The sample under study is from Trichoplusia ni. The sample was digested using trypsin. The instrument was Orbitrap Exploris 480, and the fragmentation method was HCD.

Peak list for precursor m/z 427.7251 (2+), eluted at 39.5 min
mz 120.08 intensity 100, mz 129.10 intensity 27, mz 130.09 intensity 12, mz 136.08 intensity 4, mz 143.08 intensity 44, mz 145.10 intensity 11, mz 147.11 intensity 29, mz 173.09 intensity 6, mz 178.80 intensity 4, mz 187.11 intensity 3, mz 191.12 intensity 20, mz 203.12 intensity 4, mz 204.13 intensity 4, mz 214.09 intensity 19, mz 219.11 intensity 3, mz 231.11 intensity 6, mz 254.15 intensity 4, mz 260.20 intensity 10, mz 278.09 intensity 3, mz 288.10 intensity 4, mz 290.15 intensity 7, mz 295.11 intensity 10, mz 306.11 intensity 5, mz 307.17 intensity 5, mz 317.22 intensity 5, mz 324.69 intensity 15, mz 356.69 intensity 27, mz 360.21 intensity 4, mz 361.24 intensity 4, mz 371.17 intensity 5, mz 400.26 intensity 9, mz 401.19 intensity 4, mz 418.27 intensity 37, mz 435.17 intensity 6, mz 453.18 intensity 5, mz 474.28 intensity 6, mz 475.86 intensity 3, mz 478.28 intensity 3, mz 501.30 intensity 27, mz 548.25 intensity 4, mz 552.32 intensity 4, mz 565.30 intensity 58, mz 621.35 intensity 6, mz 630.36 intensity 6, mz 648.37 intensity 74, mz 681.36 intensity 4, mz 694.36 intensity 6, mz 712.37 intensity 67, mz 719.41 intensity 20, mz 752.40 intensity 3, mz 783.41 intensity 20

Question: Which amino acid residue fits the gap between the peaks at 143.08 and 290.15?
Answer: The interval measures 147.07 and matches phenylalanine (F), residue mass 147.07.

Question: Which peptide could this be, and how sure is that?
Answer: AAFM(+15.99)GTLK
Reliability: very strong

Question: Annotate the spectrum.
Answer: 120.08 (immonium F) | 648.37 (y6-CH4SO) | 712.37 (y6) | 565.30 (y5) | 143.08 (b2) | 418.27 (y4) | 147.11 (y1) | 129.10 (y1-H2O) | 501.30 (y5-CH4SO) | 356.69 (y6^2+) | 719.41 (y7-CH4SO) | 783.41 (y7) | 191.12 (internal AF-CO) | 324.69 (y6-CH4SO^2+) | 130.09 (y1-NH3) | 295.11 (internal FM(+15.99)) | 260.20 (y2) | 400.26 (y4-H2O) | 290.15 (b3) | 694.36 (y6-H2O) | 453.18 (internal FM(+15.99)GT) | 306.11 (internal M(+15.99)GT) | 288.10 (internal M(+15.99)GT-H2O) | 361.24 (y3) | 219.11 (internal AF)